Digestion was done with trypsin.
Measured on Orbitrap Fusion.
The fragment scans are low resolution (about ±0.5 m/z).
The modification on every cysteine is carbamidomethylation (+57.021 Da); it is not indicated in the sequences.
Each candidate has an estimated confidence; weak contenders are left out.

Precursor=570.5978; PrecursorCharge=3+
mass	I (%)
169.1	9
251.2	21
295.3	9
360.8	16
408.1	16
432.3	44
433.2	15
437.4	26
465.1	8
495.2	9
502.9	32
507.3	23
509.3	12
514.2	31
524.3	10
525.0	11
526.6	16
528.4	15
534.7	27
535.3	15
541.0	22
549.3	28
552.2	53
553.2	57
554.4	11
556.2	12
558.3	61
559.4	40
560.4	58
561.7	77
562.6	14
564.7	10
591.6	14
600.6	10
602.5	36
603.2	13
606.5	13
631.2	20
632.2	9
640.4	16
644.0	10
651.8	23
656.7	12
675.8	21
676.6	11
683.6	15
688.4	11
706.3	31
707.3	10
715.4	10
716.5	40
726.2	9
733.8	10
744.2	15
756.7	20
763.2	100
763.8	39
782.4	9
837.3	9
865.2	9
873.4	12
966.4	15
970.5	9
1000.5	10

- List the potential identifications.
    DYEVAQMELAQAEGR 99%

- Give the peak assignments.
  432.3 [y4], 560.4 [y5], 744.2 [y7], 873.4 [y8], 437.4 [y8(2+)], 502.9 [y9(2+)], 602.5 [y11(2+)], 651.8 [y12(2+)], 716.5 [y13(2+)], 408.1 [b3], 507.3 [b4], 706.3 [b6], 837.3 [b7], 966.4 [b8], 688.4 [b6-H2O], 631.2 [y6 or b11-H2O(2+)], 433.2 [y4 isotope], 707.3 [b6 isotope]